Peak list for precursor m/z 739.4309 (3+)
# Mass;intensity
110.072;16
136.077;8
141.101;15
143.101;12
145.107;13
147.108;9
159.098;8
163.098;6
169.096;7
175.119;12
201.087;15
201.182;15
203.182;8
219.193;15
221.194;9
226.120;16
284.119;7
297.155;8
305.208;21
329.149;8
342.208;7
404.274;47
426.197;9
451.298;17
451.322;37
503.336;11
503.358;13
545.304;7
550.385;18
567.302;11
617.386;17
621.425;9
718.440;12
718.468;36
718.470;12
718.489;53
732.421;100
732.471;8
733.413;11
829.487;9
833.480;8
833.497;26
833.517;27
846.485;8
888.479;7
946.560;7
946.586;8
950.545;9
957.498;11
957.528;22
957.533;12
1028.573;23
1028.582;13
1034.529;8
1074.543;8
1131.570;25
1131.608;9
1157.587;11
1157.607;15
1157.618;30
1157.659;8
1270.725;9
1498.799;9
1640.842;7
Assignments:
mz,ion
297.155,internal PQA
404.274,b1
426.197,internal VNDP
451.322,y1
503.358,b2
550.385,y2
617.386,b3
621.425,y3
718.470,y4
732.421,b4
733.413,precursor-H2O+++
829.487,b5
833.497,y5
946.586,y6
957.528,b6
1028.573,b7
1157.607,b8
1498.799,b11
Proposed sequence: (+304.21)-VVNDPQAELIDPAVK(+304.21), 99%
Modifications: an iTRAQ 8-plex tag on the N-terminus and an iTRAQ 8-plex tag on K15
Chemical formula: C85[13C]14H166N24[15N]2O30
Monoisotopic mass: 2215.2674 Da
Precursor mass error: +1.6 ppm
Intensity explained: 40%
Cleavages seen: 14 of 14
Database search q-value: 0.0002
Source protein: NAD-dependent epimerase/dehydratase domain-containing protein (Ahy_B03g067633, A0A445A7C6)
Precursor neutral mass: 2215.271 Da
Order not fixed by the main ion series: none

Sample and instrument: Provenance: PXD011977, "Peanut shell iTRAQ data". Sample source (organism): Arachis hypogaea. Sample conditions: run type: fraction series; material: shell; extract: high-pH reversed-phase peptide fraction; itraq channels: mixed treatment conditions. Digested with trypsin. Instrument: TripleTOF 5600.